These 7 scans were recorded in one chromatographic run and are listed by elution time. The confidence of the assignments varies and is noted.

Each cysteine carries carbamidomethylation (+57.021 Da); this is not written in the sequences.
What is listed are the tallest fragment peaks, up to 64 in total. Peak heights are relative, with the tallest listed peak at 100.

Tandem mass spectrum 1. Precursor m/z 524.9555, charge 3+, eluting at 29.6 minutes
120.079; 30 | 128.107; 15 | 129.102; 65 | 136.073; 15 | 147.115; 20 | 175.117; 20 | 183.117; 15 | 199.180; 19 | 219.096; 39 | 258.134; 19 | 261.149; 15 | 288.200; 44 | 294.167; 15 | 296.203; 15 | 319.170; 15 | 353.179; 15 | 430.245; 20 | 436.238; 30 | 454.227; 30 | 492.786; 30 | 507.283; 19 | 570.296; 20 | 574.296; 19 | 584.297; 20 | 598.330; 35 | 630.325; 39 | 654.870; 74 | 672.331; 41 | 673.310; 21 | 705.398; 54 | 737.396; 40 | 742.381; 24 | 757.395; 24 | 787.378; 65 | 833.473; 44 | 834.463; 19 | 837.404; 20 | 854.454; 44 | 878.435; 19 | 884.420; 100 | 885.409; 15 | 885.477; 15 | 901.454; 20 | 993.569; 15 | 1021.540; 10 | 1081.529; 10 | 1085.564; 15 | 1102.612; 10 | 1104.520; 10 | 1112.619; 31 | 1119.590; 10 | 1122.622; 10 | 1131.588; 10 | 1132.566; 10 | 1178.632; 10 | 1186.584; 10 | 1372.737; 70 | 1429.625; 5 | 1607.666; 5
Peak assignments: y(1) = 175.117 | y(2) = 288.200 | y(7)(2+) = 436.238 | y(8)(2+) = 492.786 | y(9) = 1112.619 | y(10)(2+) = 630.325 | y(11) = 1372.737 | y(12)(2+) = 737.396 | y(6)-NH3 = 757.395 | y(7)-NH3 = 854.454 | y(10)-CH4SO(2+) = 598.330 | y(12)-CH4SO(2+) = 705.398 | b(3)-H2O = 296.203 | b(10)-NH3(2+) = 570.296
Likeliest peptide: VTLM[Oxidation]QLPSRNEIR
Assignment confidence: 0.99

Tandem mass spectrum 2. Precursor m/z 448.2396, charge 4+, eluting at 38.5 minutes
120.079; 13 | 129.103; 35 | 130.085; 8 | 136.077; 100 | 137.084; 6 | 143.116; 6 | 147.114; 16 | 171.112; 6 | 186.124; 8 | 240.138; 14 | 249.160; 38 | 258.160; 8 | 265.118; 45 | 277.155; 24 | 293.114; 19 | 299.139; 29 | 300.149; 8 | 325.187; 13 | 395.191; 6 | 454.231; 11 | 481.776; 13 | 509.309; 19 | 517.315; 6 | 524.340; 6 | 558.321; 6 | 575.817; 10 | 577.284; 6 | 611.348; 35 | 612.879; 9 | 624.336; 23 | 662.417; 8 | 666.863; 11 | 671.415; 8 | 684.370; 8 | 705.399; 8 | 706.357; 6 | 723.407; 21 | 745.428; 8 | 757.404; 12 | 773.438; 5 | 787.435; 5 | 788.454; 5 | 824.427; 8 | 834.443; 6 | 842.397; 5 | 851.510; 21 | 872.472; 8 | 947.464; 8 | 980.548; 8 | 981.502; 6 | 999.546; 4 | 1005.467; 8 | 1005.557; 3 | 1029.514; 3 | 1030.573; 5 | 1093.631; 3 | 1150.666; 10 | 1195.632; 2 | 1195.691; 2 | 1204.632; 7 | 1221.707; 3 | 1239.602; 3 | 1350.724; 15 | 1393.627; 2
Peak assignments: y(1) = 147.114 | y(4) = 509.309 | y(5) = 624.336 | y(6) = 723.407 | y(7) = 851.510 | y(8) = 980.548 | y(9) = 1093.631 | y(10) = 1150.666 | y(10)(2+) = 575.817 | y(11) = 1221.707 | y(11)(2+) = 611.348 | y(12) = 1350.724 | y(13)(2+) = 757.404 | b(2) = 277.155 | y(1)-H2O = 129.103 | y(1)-NH3 = 130.085 | y(6)-H2O = 705.399 | y(8)-H2O(2+) = 481.776 | y(12)-H2O(2+) = 666.863 | b(12)-NH3(2+) = 706.357 | a(2) = 249.160 | internal-GL = 171.112 | internal-YE-CO = 265.118 | internal-YE = 293.114 | F immonium = 120.079 | Y immonium = 136.077
Likeliest peptide: IYYEAGLEKVDFSKK
Assignment confidence: 0.99

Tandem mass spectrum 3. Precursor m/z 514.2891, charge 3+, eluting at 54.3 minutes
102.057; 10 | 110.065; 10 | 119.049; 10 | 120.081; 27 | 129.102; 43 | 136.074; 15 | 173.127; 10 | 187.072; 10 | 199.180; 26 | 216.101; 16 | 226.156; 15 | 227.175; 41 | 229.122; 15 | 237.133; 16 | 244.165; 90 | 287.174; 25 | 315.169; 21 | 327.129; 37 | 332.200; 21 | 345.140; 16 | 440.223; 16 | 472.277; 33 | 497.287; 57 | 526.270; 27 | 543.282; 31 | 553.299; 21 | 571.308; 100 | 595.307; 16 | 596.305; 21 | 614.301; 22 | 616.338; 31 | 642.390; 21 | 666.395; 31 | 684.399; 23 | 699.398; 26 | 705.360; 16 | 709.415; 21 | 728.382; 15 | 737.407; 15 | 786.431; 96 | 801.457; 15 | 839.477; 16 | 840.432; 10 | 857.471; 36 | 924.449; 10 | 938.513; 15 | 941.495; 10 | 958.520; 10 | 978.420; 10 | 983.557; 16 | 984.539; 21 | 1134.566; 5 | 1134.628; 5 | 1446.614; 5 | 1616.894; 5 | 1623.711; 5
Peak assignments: y(2) = 244.165 | y(4) = 472.277 | y(6) = 642.390 | y(7) = 699.398 | y(8) = 786.431 | y(9) = 857.471 | b(2) = 227.175 | b(5) = 571.308 | b(6) = 684.399 | y(1)-H2O = 129.102 | y(2)-H2O = 226.156 | b(5)-H2O = 553.299 | a(2) = 199.180 | internal-ESQ-H2O = 327.129 | internal-ESQ = 345.140
Likeliest peptide: LLESQIASGGIIDPK
Assignment confidence: 0.99

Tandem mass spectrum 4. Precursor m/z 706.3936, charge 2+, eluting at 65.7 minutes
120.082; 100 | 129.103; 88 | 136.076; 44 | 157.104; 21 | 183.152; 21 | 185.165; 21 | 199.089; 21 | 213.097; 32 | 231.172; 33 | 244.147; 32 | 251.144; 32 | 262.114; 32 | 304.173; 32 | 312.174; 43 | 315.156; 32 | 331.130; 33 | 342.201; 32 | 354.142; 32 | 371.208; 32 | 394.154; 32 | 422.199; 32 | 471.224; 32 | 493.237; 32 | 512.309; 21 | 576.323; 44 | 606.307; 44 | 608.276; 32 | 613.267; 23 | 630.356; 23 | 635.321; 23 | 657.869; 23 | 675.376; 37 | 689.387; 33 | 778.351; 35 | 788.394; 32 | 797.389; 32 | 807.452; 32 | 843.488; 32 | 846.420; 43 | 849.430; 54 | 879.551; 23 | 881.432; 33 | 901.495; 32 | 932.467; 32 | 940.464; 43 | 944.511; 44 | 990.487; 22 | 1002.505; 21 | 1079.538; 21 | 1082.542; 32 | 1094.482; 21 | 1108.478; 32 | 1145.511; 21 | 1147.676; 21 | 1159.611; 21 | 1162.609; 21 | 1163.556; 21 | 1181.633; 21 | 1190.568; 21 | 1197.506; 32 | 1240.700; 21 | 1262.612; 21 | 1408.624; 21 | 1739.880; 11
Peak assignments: y(2) = 231.172 | y(10) = 1147.676 | b(3) = 394.154 | b(4) = 493.237 | b(5) = 606.307 | b(9) = 1082.542 | b(10) = 1181.633 | Y immonium = 136.076
Likeliest peptide: YTEVLKQYGVLV
Assignment confidence: 0.90

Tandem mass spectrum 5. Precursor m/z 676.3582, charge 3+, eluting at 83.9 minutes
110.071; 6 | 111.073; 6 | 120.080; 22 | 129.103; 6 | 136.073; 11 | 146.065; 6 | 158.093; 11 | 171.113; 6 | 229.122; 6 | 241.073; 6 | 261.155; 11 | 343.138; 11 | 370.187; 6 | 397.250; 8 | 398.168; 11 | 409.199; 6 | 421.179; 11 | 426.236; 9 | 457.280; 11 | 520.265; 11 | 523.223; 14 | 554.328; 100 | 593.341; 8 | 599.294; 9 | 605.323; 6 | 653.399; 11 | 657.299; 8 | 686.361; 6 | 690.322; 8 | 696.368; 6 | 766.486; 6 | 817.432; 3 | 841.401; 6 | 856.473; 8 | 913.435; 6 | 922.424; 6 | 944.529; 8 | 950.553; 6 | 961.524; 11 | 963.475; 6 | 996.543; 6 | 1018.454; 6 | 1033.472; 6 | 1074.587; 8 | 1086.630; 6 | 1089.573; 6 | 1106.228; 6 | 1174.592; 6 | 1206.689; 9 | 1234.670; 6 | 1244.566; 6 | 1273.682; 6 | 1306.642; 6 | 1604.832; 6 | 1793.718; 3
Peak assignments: y(2) = 261.155 | y(4) = 457.280 | y(5) = 554.328 | y(6) = 653.399 | y(7) = 766.486 | y(11) = 1273.682 | b(9) = 841.401 | y(1)-H2O = 129.103 | y(18)-H2O(2+) = 961.524 | b(12)-NH3 = 1244.566 | F immonium = 120.080
Likeliest peptide: SGNEAVVPSICFLVPPVNK
Assignment confidence: 0.90

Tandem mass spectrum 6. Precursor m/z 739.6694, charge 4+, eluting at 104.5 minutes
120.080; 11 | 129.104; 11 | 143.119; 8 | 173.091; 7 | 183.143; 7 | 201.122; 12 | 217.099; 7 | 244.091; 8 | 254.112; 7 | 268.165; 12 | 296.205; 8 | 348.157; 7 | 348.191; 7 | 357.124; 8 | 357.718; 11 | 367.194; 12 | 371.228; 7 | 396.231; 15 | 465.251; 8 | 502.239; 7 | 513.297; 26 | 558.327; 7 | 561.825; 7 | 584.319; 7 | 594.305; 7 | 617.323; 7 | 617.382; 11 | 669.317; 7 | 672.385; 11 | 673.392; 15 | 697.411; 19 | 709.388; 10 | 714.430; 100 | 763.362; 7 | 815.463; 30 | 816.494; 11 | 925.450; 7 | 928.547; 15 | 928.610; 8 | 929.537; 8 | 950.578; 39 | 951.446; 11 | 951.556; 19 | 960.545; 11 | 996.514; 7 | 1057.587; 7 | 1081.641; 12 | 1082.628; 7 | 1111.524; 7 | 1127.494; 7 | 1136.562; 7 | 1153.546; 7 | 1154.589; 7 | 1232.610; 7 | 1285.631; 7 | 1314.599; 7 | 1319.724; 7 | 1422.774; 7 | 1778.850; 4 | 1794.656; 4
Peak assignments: y(5) = 617.382 | y(6) = 714.430 | y(6)(2+) = 357.718 | y(7) = 815.463 | y(8) = 928.547 | y(9) = 1057.587 | b(11) = 1081.641 | b(10)-NH3 = 951.556 | a(2) = 143.119 | internal-AT = 173.091 | internal-SL = 201.122 | F immonium = 120.080
Likeliest peptide: AVLATLKPSSLPSVCLGGFEITPPVVFR
Assignment confidence: 0.60
Other contenders: anything else, probability 0.40

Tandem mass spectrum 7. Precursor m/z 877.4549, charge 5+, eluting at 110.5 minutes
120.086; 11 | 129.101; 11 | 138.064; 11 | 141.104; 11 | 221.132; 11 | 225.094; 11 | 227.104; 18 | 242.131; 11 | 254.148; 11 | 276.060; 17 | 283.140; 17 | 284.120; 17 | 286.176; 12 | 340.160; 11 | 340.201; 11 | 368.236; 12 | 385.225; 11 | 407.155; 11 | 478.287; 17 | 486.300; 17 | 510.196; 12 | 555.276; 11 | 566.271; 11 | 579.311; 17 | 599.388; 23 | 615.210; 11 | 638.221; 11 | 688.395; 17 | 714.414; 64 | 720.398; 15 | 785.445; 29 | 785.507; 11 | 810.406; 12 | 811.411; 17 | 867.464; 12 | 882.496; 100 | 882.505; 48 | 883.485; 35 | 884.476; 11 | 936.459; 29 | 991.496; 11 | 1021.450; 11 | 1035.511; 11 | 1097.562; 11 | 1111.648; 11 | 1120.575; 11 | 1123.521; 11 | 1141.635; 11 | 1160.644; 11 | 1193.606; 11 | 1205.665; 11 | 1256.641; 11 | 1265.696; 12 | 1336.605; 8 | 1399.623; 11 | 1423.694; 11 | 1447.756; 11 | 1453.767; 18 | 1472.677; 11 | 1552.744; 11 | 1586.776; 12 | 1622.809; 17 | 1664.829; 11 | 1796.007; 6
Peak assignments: y(4) = 486.300 | y(5) = 599.388 | y(6) = 714.414 | y(7) = 785.445 | y(8) = 882.505 | b(2) = 276.060 | b(12) = 1423.694 | b(14) = 1664.829 | b(21)(3+) = 810.406 | b(28)(2+) = 1622.809 | b(29)(3+) = 1120.575 | y(3)-NH3 = 368.236 | b(5)-H2O = 615.210
Likeliest peptide: DCVEELINHILSQIQSPNKPLHPQLPNEDAAPADLTPIR
Assignment confidence: 0.90

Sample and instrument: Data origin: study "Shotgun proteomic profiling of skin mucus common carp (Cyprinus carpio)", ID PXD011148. Species sampled: Cyprinus carpio. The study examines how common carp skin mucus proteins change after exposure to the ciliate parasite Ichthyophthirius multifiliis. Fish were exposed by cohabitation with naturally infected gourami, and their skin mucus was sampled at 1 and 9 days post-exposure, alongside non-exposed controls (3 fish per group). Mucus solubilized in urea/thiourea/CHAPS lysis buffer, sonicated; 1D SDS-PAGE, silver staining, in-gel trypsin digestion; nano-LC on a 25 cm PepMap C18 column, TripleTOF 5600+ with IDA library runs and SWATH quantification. Sample details: material: skin mucus; treatment: Ichthyophthirius multifiliis exposure by cohabitation; time: 9 days post-exposure; group: exposed 9 days. Enzymatic digestion was performed using trypsin. Run on TripleTOF 5600.